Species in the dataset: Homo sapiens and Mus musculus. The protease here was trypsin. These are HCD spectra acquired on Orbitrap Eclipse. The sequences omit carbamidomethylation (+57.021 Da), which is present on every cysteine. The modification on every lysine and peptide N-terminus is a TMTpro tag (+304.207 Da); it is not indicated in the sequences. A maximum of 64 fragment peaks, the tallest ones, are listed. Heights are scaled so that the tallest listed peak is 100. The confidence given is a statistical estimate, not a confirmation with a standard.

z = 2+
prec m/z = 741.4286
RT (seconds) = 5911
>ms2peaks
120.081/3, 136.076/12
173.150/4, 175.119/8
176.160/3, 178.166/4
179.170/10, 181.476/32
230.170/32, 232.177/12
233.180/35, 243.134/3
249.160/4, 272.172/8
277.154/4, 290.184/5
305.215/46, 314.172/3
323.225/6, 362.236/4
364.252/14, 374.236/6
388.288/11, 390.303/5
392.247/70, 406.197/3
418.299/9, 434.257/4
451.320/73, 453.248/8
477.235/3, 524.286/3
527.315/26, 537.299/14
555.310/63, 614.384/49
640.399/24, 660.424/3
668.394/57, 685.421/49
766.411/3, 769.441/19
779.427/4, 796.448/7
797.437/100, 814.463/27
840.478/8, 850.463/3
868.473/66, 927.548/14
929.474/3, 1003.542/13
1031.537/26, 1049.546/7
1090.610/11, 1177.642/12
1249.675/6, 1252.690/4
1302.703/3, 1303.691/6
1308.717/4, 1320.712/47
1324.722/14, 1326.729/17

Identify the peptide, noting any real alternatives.
SYLEAYK
Reliability: 0.99
Competing matches: none found

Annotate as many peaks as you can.
136.08 imm Y
243.13 int. LE
249.16 int. YL-CO
277.15 int. YL
305.22 intact tag
314.17 int. LEA
364.25 a(1)
392.25 b(1)
406.20 int. YLE
451.32 y(1)
477.24 int. YLEA
527.32 a(2)
537.30 b(2)-H2O
555.31 b(2)
614.38 y(2)
640.40 a(3)
668.39 b(3)
685.42 y(3)
769.44 a(4)
779.43 b(4)-H2O
796.45 y(4)-H2O
797.44 b(4)
814.46 y(4)
840.48 a(5)
850.46 b(5)-H2O
868.47 b(5)
927.55 y(5)
1003.54 a(6)
1031.54 b(6)
1090.61 y(6)